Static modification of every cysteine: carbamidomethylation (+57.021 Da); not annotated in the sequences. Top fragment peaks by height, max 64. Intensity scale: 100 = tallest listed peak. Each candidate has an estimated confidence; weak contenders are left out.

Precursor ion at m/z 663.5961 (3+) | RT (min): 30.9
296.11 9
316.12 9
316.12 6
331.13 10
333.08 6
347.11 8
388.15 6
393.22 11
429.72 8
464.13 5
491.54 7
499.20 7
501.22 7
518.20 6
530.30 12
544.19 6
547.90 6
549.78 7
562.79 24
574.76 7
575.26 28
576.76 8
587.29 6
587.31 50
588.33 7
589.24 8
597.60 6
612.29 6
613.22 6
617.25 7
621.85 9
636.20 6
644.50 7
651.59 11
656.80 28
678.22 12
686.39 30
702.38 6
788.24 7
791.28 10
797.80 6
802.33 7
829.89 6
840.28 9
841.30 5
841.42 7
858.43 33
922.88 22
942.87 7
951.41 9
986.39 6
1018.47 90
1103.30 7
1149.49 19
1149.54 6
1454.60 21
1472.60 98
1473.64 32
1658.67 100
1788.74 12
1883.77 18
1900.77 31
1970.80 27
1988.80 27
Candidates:
- SGGEGECYMCGDVGHFAR (99%)
Elemental formula: C80H117N25O29S3
Error: +2.7 ppm
Matched intensity: 65%
Bond coverage: 12 of 17
Precursor neutral mass: 1987.766 Da
Order taken from the database: S1-G2, G3-E4, G11-D12, F16-R18
Ion assignments:
296.11 9 ?
316.12 9 internal-EGE
316.12 6 ?
331.13 10 b_4
333.08 6 ?
347.11 8 internal-GEC
388.15 6 b_5
393.22 11 y_3
429.72 8 y_8 2+
464.13 5 internal-MCGD
491.54 7 ?
499.20 7 ?
501.22 7 y_9-NH3 2+
518.20 6 ?
530.30 12 y_4
544.19 6 ?
547.90 6 ?
549.78 7 ?
562.79 24 ?
574.76 7 ?
575.26 28 y_10 2+
576.76 8 ?
587.29 6 ?
587.31 50 y_5
588.33 7 ?
589.24 8 ?
597.60 6 ?
612.29 6 ?
613.22 6 ?
617.25 7 ?
621.85 9 ?
636.20 6 ?
644.50 7 ?
651.59 11 ?
656.80 28 y_11 2+
678.22 12 ?
686.39 30 y_6
702.38 6 ?
788.24 7 ?
791.28 10 ?
797.80 6 ?
802.33 7 ?
829.89 6 ?
840.28 9 b_8
841.30 5 ?
841.42 7 y_8-NH3
858.43 33 y_8
922.88 22 y_16 2+
942.87 7 y_17-NH3 2+
951.41 9 ?
986.39 6 ?
1018.47 90 y_9
1103.30 7 ?
1149.49 19 y_10
1149.54 6 ?
1454.60 21 y_12-H2O
1472.60 98 y_12
1473.64 32 ?
1658.67 100 y_14
1788.74 12 ?
1883.77 18 y_17-H2O
1900.77 31 ?
1970.80 27 ?
1988.80 27 precursor

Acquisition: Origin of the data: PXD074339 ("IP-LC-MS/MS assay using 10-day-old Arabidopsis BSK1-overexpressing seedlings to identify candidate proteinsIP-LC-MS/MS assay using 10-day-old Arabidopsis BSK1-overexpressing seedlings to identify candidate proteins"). Sample source (organism): Arabidopsis thaliana. Sample details: material: seedlings; time: 10 days; extract: anti-GFP immunoprecipitation. Peptides were generated by digestion with trypsin. Instrument: timsTOF Pro (fragmentation by CID).